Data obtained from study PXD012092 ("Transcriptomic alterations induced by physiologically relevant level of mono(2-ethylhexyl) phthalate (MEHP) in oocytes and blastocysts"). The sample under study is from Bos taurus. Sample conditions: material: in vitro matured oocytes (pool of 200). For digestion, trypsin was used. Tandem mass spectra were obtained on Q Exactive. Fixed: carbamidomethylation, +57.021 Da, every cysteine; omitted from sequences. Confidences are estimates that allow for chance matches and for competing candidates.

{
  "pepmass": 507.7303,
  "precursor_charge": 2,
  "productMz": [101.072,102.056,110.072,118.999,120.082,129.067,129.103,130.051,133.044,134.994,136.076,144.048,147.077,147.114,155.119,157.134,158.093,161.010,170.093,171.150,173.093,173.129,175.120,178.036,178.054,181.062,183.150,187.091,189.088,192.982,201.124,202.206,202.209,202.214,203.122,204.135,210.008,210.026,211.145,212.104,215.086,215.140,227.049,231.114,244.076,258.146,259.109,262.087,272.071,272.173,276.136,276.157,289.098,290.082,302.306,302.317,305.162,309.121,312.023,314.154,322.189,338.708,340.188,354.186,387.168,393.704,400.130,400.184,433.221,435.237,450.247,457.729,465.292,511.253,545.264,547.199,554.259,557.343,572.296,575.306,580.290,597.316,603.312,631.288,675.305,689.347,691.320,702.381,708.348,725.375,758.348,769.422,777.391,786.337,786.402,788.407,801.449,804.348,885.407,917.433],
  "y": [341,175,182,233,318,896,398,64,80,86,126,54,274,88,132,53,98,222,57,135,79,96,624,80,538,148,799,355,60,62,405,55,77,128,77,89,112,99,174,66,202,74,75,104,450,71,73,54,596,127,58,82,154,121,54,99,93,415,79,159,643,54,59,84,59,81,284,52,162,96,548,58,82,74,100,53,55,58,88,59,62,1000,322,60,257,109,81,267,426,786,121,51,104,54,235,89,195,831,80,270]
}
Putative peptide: ECQFQFR (confidence 99%)
Modified residues: only the fixed ones
Intensity explained: 34%
Bonds covered: 6 of 6
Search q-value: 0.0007
Observed mass: 1013.446 Da
Stretches of unproven order: none
Fragment assignments:
101.072	Q immonium
102.056	a1
120.082	F immonium
133.044	C(cam) immonium
158.093	y1-NH3
175.120	y1
262.087	a2
272.071	b2-H2O
290.082	b2
305.162	y2-NH3
322.189	y2
400.130	b3-H2O
433.221	y3-NH3
450.247	y3
547.199	b4-H2O
580.290	y4-NH3
597.316	y4
708.348	y5-NH3
725.375	y5
885.407	y6